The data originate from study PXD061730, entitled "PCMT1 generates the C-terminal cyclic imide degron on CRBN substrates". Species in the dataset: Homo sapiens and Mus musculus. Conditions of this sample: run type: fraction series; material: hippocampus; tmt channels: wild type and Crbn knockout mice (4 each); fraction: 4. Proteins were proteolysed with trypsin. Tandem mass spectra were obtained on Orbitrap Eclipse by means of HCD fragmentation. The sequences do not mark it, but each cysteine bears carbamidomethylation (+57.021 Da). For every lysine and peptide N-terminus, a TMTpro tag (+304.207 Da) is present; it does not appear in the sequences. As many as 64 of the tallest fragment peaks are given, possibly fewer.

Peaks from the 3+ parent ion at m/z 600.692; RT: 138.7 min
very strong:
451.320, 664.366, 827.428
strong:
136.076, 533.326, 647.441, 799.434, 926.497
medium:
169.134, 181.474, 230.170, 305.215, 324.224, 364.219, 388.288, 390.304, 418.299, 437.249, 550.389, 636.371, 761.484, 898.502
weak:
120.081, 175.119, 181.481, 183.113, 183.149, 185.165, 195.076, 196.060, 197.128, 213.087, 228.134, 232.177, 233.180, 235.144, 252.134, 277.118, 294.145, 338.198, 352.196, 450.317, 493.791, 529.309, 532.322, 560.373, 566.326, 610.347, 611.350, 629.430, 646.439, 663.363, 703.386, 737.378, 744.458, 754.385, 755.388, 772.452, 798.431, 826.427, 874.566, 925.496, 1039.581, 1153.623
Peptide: LDMYVLNPVK
ID confidence: 99%
Monoisotopic mass: 1799.0512 Da; Explained intensity: 82%; Measured neutral mass: 1799.054 Da
Peak annotations:
immonium Y	136.076
internal PV-CO	169.134
internal PV	197.128
internal LN	228.134
intact tag	305.215
y3 2+	324.224
a1	390.304
b1	418.299
y1	451.320
b2	533.326
y2	550.389
y3-H2O	629.430
a3	636.371
y3	647.441
b3	664.366
y4-NH3	744.458
y4	761.484
a4	799.434
b4	827.428
y5	874.566
a5	898.502
b5	926.497
b6	1039.581
b7	1153.623